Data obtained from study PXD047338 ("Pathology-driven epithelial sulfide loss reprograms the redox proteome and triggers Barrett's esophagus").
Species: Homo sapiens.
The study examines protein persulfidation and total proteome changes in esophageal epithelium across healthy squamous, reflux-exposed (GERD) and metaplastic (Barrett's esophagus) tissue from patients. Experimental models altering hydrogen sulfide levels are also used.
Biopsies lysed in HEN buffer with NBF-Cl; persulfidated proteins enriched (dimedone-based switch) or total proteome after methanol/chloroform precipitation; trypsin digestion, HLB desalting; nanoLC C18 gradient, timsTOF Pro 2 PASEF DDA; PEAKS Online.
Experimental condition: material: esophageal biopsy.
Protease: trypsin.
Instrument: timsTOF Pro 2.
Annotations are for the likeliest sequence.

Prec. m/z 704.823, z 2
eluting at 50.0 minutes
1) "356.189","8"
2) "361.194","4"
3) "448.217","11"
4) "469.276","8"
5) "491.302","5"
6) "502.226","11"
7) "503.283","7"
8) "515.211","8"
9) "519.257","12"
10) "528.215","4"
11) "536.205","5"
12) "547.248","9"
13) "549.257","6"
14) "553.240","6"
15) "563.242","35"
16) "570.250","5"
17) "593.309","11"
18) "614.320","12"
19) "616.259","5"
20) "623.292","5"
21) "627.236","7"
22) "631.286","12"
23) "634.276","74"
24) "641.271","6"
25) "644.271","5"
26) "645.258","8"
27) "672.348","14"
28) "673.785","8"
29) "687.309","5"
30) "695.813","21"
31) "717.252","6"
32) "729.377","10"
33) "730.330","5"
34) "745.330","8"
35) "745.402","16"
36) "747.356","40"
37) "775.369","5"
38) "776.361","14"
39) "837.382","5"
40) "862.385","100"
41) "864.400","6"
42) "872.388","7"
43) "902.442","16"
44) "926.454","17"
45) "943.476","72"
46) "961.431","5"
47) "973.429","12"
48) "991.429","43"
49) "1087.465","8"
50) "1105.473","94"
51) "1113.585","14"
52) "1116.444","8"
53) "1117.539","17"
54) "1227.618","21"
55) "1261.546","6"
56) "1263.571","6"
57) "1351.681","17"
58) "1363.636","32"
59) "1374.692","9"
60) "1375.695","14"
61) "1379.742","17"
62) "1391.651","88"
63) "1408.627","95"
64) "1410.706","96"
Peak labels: 448.217 y4, 519.257 a5, 547.248 b5, 553.240 y10^2+, 563.242 y5, 616.259 y6-H2O, 631.286 y12^2+, 634.276 y6, 644.271 b6-H2O, 645.258 b6-NH3, 695.813 p-H2O^2+, 730.330 y7-NH3, 747.356 y7, 775.369 b7, 862.385 y8, 961.431 b9, 973.429 y9-H2O, 991.429 y9, 1087.465 y10-H2O, 1105.473 y10, 1261.546 y12, 1408.627 p
Proposed peptides: {"FGVNEDLADSDAR": 0.99}
Modified residues: none | Share of listed intensity explained: 48% | Cleavages seen: 8 of 12 | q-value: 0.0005 | Protein: Annexin A1 (ANXA1, P04083) | Species: Homo sapiens | Measured neutral mass: 1407.631 Da | Specificity: one end was not made by the enzyme | Order taken from the database: G2-V3, S10-R13